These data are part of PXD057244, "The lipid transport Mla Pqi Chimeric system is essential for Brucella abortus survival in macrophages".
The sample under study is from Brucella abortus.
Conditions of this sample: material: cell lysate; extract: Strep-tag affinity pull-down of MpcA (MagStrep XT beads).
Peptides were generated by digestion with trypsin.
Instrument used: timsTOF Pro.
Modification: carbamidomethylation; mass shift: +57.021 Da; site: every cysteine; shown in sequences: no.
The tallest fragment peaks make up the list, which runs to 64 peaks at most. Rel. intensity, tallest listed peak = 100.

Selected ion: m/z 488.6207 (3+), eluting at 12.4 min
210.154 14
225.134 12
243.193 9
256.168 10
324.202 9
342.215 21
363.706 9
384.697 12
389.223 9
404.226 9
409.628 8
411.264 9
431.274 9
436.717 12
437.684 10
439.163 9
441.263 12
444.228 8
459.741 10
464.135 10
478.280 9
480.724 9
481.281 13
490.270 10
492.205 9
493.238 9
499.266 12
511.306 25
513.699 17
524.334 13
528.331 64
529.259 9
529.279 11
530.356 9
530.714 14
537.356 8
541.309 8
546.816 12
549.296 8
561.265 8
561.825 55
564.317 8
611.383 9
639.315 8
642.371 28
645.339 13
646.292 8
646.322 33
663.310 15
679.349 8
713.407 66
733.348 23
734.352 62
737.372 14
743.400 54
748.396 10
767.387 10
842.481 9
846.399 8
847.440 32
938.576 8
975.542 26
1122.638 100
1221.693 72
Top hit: NKVPALQANPQKR
Confidence: secure
Formula: C63H110N22O18; Bond coverage: 5 of 12; Organism: Brucella abortus; Measured neutral mass: 1462.840 Da
Peak identities: b2-H2O = 225.13 | b3-H2O = 324.20 | b3 = 342.22 | y3 = 431.27 | internal-PALQA = 481.28 | y4-NH3 = 511.31 | y4 = 528.33 | y10^2+ = 561.83 | y5 = 642.37 | y6 = 713.41 | y10 = 1122.64